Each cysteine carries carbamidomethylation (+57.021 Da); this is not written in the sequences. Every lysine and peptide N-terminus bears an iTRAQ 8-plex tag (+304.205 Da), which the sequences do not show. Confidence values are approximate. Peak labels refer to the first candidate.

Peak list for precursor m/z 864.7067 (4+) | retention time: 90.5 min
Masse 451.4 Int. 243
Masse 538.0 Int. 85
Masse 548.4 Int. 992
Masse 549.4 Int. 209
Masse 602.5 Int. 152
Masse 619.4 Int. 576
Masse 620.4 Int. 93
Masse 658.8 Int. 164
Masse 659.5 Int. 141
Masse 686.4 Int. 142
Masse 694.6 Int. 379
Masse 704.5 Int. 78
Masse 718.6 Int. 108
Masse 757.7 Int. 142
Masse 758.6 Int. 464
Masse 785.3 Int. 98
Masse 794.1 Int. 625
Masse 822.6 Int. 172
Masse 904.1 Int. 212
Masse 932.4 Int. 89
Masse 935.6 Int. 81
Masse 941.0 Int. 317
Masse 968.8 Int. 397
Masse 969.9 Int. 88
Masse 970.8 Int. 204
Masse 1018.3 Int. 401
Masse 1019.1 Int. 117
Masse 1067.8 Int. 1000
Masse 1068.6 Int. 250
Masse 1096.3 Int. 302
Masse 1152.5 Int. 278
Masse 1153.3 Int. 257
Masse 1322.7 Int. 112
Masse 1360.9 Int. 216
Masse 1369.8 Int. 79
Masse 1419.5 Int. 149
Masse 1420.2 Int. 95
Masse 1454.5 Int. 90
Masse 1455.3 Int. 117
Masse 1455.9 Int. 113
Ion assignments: b17²⁺ = 1067.8 | y2 = 548.4 | b12²⁺ = 794.1 | y3 = 619.4 | b11²⁺ = 758.6 | b16²⁺ = 1018.3 | b15²⁺ = 968.8 | b10²⁺ = 694.6 | b18²⁺ = 1096.3 | y7 or b19²⁺ = 1152.5 | y1 = 451.4 | b22-H2O²⁺ = 1360.9 | b14²⁺ = 904.1 | y2 M+1 = 549.4 | b13²⁺ = 822.6 | b9²⁺ = 658.8 | b8²⁺ or y3-NH3 = 602.5 | b23²⁺ = 1419.5 | y9 = 1322.7 | y4 = 718.6 | y3 M+1 = 620.4 | b7²⁺ = 538.0 | y14²⁺ = 935.6
Peptide: DGHFALEELAQAGYEVVGLDW[Dioxidation]TVAPK
Confidence: probable, 85%
PTMs: dioxidation on W21; Formula: C143[13C]14H239N37[15N]2O48; Monoisotopic mass: 3454.7870 Da; Share of listed intensity explained: 75%; Cleavages seen: 15 of 25; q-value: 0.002

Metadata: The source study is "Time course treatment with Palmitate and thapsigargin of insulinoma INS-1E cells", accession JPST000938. In terms of species, the sample is from Rattus rattus. Conditions of this sample: material: INS-1E insulinoma cells; strain: INS-1E. The protein sample was treated with trypsin for digestion. Spectra were recorded on LTQ Orbitrap Velos using CID fragmentation. Fragments were measured at unit resolution, so match them within 0.5 m/z.